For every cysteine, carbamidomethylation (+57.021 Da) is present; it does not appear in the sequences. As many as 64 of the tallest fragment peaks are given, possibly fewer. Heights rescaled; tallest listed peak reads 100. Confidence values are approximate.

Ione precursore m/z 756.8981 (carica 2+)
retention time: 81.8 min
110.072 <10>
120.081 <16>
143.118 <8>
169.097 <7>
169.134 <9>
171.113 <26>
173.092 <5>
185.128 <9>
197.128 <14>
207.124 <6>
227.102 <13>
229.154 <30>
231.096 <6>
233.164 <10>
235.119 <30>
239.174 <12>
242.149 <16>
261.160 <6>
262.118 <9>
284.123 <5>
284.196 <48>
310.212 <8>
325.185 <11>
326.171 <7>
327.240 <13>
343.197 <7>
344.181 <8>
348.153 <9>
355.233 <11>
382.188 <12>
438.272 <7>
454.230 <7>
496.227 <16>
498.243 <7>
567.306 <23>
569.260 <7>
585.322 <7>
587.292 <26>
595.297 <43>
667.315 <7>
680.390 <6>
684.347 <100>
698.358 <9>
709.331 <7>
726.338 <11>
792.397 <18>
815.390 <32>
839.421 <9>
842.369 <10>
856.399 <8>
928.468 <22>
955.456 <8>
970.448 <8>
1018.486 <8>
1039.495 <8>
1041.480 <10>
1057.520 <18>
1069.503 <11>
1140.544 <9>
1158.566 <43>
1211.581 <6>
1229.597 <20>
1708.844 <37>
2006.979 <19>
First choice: LGLATELMPHFNVA
Match confidence: 99%
Modifications: none; Formula: C69H109N17O19S; Backbone bonds with an ion: 8 of 13; Protein: Biotin carboxylase (SMACR_09567, A0A8S8ZG96); Species: Sordaria macrospora; Measured neutral mass: 1511.782 Da; Cleavage: one end was not made by the enzyme; Residues whose order the peaks leave open: L1-G2, H10-A14
Interpreted peaks:
- y6, 684.347
- b3, 284.196
- internal PHFNV, 595.297
- y10, 1158.566
- y7, 815.390
- internal PH, 235.119
- y5, 587.292
- b2, 171.113
- b6-H2O, 567.306
- y8, 928.468
- y11, 1229.597
- y9, 1057.520
- internal GLA, 242.149
- imm. F, 120.081
- internal PHFN, 496.227
- a4, 327.240
- internal PHF, 382.188
- b4, 355.233
- imm. H, 110.072
- y10-H2O, 1140.544
- internal FN, 262.118
- internal LA, 185.128
- y9-H2O, 1039.495
- a2, 143.118
- internal TEL, 344.181
- y6-NH3, 667.315
- internal GLAT, 343.197
- internal TEL-H2O, 326.171
- b5-H2O, 438.272
- internal HFNV, 498.243
- b6, 585.322
- y11-H2O, 1211.581
- b7-H2O, 680.390
- internal PH-CO, 207.124
- internal TE, 231.096
- internal AT, 173.092

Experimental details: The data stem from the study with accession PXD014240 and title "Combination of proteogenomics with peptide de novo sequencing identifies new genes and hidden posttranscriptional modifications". The sample under study is from Sordaria macrospora. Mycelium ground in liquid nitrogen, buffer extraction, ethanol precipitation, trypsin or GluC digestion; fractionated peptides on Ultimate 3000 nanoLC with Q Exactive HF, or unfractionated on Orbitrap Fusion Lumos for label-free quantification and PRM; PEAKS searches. Recorded for this sample: strain: R19027 (wild type); genotype: wild type; genome: PRJNA391581; material: mycelium; time: 7 days; medium: BMM liquid medium; method: trypsin digestion, pH 8. Protease: trypsin.